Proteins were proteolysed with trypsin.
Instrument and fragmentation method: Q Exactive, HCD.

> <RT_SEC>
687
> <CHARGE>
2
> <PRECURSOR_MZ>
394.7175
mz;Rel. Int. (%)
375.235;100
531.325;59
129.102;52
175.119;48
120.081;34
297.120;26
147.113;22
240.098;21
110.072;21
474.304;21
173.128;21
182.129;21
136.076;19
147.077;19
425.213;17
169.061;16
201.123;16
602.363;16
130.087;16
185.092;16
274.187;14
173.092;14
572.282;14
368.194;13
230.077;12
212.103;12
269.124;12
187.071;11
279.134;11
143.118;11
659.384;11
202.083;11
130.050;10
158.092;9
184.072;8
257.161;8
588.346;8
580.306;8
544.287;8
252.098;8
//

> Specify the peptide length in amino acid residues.
The peptide has 8 residues.

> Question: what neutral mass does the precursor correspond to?
787.420 Da, i.e. (m/z − 1.00728) × 2.

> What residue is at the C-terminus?
Arginine (R)

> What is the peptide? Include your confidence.
EGAGVTVR
Certainty: very high

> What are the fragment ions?
  175.119 y1
  274.187 y2
  375.235 y3
  474.304 y4
  531.325 y5
  602.363 y6
  659.384 y7
  187.071 b2
  158.092 y1-NH3
  257.161 y2-NH3
  169.061 b2-H2O
  240.098 b3-H2O
  297.120 b4-H2O
  173.128 int VT-CO
  201.123 int VT

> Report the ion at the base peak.
At m/z 375.235: y3, corresponding to the last 3 residues (TVR), charge 1+.

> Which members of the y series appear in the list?
y1, y2, y3, y4, y5, y6 and y7.